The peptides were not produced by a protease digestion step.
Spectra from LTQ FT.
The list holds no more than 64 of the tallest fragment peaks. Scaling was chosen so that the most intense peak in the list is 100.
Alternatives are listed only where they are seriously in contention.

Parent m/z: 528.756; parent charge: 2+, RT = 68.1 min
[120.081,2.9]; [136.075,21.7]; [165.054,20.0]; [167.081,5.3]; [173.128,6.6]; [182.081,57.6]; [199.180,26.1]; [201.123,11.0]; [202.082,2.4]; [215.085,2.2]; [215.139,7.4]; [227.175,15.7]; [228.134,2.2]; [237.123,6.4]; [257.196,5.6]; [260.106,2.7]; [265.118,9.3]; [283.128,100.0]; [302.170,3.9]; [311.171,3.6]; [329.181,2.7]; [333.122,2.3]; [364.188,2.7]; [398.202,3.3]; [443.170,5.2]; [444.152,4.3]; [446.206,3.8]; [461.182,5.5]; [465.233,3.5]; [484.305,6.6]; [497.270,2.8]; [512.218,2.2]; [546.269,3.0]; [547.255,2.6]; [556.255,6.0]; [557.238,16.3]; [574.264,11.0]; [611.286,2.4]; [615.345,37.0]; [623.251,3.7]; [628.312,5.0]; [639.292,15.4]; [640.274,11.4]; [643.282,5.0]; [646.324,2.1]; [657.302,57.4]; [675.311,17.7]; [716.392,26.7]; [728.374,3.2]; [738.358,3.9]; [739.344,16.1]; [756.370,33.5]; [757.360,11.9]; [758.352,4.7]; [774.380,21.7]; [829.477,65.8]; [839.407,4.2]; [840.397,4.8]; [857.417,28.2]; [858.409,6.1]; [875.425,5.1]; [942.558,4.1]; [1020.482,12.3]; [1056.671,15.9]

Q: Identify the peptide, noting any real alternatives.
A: QMSNITVTY
Posterior probability: 0.99

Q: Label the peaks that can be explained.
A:
182.081: y1
283.128: y2
260.106: b2
461.182: b4
574.264: b5
675.311: b6
774.380: b7
875.425: b8
265.118: y2-H2O
364.188: y3-H2O
465.233: y4-H2O
443.170: b4-H2O
444.152: b4-NH3
556.255: b5-H2O
557.238: b5-NH3
657.302: b6-H2O
756.370: b7-H2O
757.360: b7-NH3
857.417: b8-H2O
858.409: b8-NH3
546.269: a5
173.128: internal TV-CO
201.123: internal TV
202.082: internal SN
215.139: internal IT
228.134: internal NI
302.170: internal TVT
311.171: internal NIT-H2O
329.181: internal NIT
333.122: internal MSN
446.206: internal MSNI
136.075: immonium Y